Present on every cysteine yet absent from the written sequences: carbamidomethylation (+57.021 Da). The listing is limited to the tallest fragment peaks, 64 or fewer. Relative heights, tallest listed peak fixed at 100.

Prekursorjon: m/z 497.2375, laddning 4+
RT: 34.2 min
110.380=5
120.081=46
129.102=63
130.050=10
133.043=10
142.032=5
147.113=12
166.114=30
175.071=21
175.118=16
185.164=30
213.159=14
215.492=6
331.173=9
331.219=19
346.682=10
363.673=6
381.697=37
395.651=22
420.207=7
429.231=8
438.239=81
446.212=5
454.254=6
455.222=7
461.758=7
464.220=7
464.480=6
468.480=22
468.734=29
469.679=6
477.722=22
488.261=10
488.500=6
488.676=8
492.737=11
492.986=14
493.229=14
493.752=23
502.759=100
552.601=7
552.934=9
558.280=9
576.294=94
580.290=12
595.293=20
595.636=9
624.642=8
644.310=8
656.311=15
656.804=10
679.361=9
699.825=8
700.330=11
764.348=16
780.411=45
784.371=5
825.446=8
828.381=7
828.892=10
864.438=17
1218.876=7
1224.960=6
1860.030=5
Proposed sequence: DSKKESCFELTSQDRR
Estimated confidence: 99%
Other contenders: nothing close
Mods: only the fixed ones
Calculated mass: 1984.9273 Da
Precursor mass error: -3.2 ppm
Explained intensity: 59%
Measured neutral mass: 1984.921 Da
Order not shown by the fragments: S12-D14
Ions assigned: y1 (175.118) | y2 (331.219) | y2^2+ (166.114) | y5^2+ (331.173) | y6^2+ (381.697) | y7^2+ (438.239) | y8^2+ (502.759) | y9^2+ (576.294) | y10^2+ (656.311) | y11^2+ (699.825) | y12^2+ (764.348) | y13^3+ (552.601) | y14^3+ (595.293) | y15^4+ (468.480) | y5-NH3 (644.310) | y7-H2O^2+ (429.231) | y8-H2O^2+ (493.752) | a2 (175.071) | prec-H2O^4+ (492.737) | prec-NH3^4+ (492.986) | imm F (120.081) | imm C(cam) (133.043) | y15^4+ iso1 (468.734) | y13^3+ iso1 (552.934) | y11^2+ iso1 (700.330)

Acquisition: Species of origin: Homo sapiens. Peptides were generated by digestion with trypsin. MS/MS fragmentation: HCD.